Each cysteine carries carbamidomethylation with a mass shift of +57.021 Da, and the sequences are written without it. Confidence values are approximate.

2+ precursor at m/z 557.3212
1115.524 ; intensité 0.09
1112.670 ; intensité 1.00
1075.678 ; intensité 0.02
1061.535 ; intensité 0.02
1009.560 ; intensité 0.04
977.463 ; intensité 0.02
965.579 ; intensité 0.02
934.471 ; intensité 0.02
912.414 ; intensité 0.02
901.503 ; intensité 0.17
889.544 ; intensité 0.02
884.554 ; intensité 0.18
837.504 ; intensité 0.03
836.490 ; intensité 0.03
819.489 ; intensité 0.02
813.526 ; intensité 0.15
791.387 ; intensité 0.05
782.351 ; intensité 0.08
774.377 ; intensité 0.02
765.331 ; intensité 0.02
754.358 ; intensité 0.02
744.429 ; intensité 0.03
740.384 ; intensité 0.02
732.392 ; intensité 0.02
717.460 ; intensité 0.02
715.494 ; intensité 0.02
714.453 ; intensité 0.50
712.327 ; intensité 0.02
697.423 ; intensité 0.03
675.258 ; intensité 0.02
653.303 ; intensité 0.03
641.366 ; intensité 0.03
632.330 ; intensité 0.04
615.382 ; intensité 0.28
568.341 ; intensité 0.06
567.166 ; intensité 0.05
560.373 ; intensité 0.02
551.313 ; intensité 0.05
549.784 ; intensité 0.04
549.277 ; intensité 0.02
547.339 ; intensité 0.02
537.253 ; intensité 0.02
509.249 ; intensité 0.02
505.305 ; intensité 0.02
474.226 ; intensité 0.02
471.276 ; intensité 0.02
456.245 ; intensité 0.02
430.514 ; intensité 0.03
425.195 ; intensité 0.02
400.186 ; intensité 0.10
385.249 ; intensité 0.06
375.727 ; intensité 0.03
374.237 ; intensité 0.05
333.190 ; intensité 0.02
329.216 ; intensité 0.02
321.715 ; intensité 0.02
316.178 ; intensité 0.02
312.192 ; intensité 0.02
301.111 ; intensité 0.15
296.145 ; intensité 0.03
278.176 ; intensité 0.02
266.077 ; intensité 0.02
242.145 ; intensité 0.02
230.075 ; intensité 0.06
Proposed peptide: NDAVVGLANIK, confident
Modifications: none
Calculated mass: 1112.6190 Da
Intensity explained: 37%
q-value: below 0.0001
Assignments:
y3	374.237
y6	615.382
y7	714.453
y8	813.526
y9	884.554
b2	230.075
b3	301.111
b4	400.186
b8	740.384
y7-NH3	697.423

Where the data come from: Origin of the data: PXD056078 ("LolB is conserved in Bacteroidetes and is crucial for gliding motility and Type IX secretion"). Species of origin: Flavobacterium johnsoniae. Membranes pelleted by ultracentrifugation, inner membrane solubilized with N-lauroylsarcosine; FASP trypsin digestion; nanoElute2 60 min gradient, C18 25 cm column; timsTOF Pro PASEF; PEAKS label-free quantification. The digesting enzyme was trypsin. Recorded on timsTOF Pro.